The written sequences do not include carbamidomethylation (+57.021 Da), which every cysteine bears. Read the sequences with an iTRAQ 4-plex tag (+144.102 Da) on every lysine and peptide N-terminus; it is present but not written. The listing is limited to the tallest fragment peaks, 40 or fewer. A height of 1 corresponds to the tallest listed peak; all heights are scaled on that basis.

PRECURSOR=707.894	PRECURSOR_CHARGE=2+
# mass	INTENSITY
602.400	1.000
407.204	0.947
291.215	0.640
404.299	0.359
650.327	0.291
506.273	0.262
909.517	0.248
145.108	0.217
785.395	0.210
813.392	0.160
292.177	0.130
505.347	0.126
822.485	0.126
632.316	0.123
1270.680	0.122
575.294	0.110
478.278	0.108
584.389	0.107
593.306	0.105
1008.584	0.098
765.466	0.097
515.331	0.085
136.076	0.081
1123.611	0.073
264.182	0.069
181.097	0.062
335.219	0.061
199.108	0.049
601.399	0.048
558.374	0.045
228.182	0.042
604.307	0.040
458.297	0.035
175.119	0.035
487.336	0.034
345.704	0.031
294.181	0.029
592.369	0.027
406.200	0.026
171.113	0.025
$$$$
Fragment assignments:
291.215,y1
404.299,y2
505.347,y3
602.400,y4
765.466,y5
822.485,y6
909.517,y7
1008.584,y8
1123.611,y9
292.177,b1
407.204,b2
506.273,b3
593.306,b4
650.327,b5
813.392,b6
487.336,y3-H2O
584.389,y4-H2O
575.294,b4-H2O
632.316,b5-H2O
264.182,a1
478.278,a3
785.395,a6
171.113,internal PT-CO
181.097,internal PT-H2O
199.108,internal PT
136.076,imm. Y
145.108,cleaved tag
Peptide call: FDVSGYPTIK
Certainty: 0.50
Runners-up: FDVSGYPTLK, probability 0.50
Neutral mass: 1413.773 Da

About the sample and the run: The sample is from Mus musculus. Recorded for this sample: material: sperm; itraq mix: Cmtm4 knockout and wild type. Digestion protease: trypsin. Source instrument: Q Exactive.